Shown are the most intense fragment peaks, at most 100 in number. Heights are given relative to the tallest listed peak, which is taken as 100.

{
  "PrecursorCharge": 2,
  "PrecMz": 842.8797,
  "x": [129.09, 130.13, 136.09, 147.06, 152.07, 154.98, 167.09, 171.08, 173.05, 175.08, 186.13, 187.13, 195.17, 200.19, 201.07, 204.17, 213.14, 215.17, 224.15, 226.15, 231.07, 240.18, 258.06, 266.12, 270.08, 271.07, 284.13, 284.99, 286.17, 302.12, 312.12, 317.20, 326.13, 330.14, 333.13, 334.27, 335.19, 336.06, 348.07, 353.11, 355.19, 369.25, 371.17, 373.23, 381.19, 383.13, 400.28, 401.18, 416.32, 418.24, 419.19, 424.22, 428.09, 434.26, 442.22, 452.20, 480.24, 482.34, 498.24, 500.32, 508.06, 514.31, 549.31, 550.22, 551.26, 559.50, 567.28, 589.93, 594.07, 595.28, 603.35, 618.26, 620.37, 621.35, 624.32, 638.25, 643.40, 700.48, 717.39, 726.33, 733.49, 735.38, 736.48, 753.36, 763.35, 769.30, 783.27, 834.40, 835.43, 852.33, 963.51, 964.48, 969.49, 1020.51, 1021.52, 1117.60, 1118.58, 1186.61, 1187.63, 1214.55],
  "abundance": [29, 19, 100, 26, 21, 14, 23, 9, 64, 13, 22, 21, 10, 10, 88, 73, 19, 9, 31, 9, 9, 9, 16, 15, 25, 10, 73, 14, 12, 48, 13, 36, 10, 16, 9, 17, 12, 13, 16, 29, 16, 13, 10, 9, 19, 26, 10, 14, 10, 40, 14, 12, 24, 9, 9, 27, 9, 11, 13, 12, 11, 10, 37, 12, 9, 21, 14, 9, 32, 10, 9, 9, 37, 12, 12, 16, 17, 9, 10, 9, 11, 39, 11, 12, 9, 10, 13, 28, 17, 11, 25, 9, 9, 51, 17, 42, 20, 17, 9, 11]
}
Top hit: AETVS[+79.9663]PGEVDAMTLGK
Posterior probability: 0.98
PTMs: phosphorylation on S5; Formula: C67H114N17O29PS; Intensity explained: 54%; Backbone bonds with an ion: 14 of 15; Species: Mus musculus; Stretches of unproven order: A1-E2
Fragment ions: y1-H2O (129.09), y1 (147.06), a2 (173.05), y2-H2O (186.13), b2 (201.07), y2 (204.17), b3-H2O (284.13), b3 (302.12), y3 (317.20), a4 (373.23), b4-H2O (383.13), y4-H2O (400.28), b4 (401.18), y4 (418.24), y4 M+1 (419.19), y9++ (482.34), y5 (549.31), y11++ (559.50), b6-H3PO4 (567.28), y12-H3PO4++ (594.07), y6-NH3 (603.35), y6 (620.37), y6 M+1 (621.35), b7-H3PO4 (624.32), y7-H2O (717.39), y7 (735.38), y7 M+1 (736.48), b8-H3PO4 (753.36), y8 (834.40), y8 M+1 (835.43), b9-H3PO4 (852.33), y9 (963.51), y9 M+1 (964.48), y10 (1020.51), y10 M+1 (1021.52), y11 (1117.60), y11 M+1 (1118.58), y12-H3PO4 (1186.61), y12-H3PO4 M+1 (1187.63)

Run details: This sample is of Mus musculus origin. Acquired on Orbitrap Fusion Lumos. Fragment tolerance: 0.5 m/z.